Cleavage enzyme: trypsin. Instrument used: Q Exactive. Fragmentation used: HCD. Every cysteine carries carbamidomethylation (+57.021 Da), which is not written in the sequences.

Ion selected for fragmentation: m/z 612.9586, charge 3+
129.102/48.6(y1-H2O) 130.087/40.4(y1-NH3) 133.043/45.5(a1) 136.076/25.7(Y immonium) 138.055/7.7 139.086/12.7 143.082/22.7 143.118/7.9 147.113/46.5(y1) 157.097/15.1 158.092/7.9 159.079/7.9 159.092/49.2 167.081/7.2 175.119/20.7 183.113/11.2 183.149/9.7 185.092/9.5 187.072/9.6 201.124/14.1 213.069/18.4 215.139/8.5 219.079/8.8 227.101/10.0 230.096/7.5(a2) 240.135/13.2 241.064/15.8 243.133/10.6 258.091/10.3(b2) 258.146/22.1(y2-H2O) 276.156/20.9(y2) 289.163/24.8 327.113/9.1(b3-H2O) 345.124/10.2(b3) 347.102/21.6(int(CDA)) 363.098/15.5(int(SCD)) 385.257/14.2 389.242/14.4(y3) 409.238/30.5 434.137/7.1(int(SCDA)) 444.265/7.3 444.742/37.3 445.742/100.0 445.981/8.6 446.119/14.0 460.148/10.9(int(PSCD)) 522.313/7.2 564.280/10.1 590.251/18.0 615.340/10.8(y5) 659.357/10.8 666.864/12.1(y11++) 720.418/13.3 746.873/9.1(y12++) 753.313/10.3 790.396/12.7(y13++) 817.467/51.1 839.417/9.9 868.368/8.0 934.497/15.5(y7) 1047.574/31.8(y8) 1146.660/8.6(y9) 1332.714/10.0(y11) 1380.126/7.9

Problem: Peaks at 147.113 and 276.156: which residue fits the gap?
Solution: The spacing of 129.043 matches glutamate (E), whose residue mass is 129.043.

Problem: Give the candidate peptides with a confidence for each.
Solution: CPSCDAVLYRPELEK
Reliability: 0.99

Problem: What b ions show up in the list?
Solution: b2 and b3.